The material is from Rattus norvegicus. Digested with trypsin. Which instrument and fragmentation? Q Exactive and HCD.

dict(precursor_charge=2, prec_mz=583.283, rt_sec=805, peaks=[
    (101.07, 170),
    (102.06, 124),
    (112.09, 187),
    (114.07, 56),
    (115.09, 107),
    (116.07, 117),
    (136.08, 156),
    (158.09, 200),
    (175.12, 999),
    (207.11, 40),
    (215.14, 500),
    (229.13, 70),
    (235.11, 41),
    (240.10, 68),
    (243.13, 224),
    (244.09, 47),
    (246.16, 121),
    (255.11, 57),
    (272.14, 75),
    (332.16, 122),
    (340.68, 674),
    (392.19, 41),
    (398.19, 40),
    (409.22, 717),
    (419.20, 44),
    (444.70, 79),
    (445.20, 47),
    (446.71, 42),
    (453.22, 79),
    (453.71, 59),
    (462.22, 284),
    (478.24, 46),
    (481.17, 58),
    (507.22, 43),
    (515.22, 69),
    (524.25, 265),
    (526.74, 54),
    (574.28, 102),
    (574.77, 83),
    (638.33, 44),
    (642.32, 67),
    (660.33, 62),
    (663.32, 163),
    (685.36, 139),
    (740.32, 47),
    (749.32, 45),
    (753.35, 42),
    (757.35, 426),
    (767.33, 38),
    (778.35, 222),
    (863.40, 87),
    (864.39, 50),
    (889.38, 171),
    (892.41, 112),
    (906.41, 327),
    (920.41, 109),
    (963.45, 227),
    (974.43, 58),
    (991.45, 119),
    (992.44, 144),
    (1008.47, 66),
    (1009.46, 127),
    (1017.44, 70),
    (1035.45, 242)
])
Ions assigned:
- y1+ +R, 175.12
- y2+ +A, 246.16
- y3+ +Y, 409.22
- y4+ +D, 524.25
- y5++ +R, 340.68
- y6++ +D, 398.19
- y7++ +Q, 462.22
- y8++ +E, 526.74
- b2+ +LE, 243.13
- b5+ +QDR, 642.32
- b6+ +D, 757.35
- b7+ +Y, 920.41
- b8+ +A, 991.45
- y1-NH3+, 158.09
- y2-NH3+, 229.13
- y3-NH3+, 392.19
- y4-NH3+, 507.22
- y5-NH3+, 663.32
- y5-NH3++, 332.16
- y6-NH3+, 778.35
- y7-NH3+, 906.41
- y7-H2O++, 453.22
- y7-NH3++, 453.71
- y8-NH3+, 1035.45
- b6-NH3+, 740.32
- b8-NH3+, 974.43
- a2+, 215.14
- a7+, 892.41
- a8+, 963.45
- prec-H2O++, 574.28
- prec-NH3++, 574.77
- int YA-CO, 207.11
- int YA, 235.11
- int QD, 244.09
- int DR, 272.14
- int QDRD, 515.22
- imm. Q, 101.07
- imm. E, 102.06
- imm. R-NH3, 112.09
- imm. Y, 136.08
- b8+ 13C, 992.44
Best candidate: LEQDRDYAR, probability 99%
PTMs: none
Elemental formula: C48H76N16O18
Share of listed intensity explained: 83%
Neutral mass: 1164.551 Da
Residues whose order the peaks leave open: none